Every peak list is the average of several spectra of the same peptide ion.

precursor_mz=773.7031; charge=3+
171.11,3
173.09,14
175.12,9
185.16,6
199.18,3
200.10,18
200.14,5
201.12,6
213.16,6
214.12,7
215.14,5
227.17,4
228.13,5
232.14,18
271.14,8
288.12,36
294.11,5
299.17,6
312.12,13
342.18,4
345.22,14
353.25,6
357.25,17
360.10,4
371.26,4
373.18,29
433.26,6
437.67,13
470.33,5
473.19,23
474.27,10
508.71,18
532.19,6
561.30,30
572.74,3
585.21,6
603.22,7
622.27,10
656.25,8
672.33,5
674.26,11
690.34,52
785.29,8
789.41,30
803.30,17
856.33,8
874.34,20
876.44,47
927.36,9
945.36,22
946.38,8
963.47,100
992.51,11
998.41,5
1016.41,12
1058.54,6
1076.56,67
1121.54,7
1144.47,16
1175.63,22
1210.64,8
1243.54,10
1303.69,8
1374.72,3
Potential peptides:
1. TADEDAAEAAAQVLSSVESEIGR [99%]
Modifications: none | Formula: C94H155N27O41 | Theoretical neutral mass: 2318.0874 Da | Intensity explained: 76% | Bond coverage: 20 of 22 | Order not fixed by the main ion series: T1-A2, E4-D5
Ions assigned: y1 = 175.12 | y2 = 232.14 | y3 = 345.22 | y4 = 474.27 | y5 = 561.30 | y6 = 690.34 | y7 = 789.41 | y8 = 876.44 | y9 = 963.47 | y10 = 1076.56 | y11 = 1175.63 | y12 = 1303.69 | y13 = 1374.72 | b2 = 173.09 | b3 = 288.12 | b5 = 532.19 | b6 = 603.22 | b7 = 674.26 | b8 = 803.30 | b9 = 874.34 | b11 = 1016.41 | b12 = 1144.47 | b13 = 1243.54 | y6-18 = 672.33 | y10-18 = 1058.54 | b6-18 = 585.21 | b7-18 = 656.25 | b8-18 = 785.29 | b9-18 = 856.33 | b10-18 = 927.36 | b11-18 = 998.41 | internal-IG = 171.11 | internal-VL-28 = 185.16 | internal-AQ = 200.10 | internal-QV-28 = 200.14 | internal-LS = 201.12 | internal-VL = 213.16 | internal-AAA = 214.12 | internal-QV = 228.13 | internal-AAQ = 271.14 | internal-AQV = 299.17 | internal-AAAQ = 342.18 | internal-DED = 360.10

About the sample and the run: In terms of species, the sample is from Escherichia coli. Fragmentation: HCD.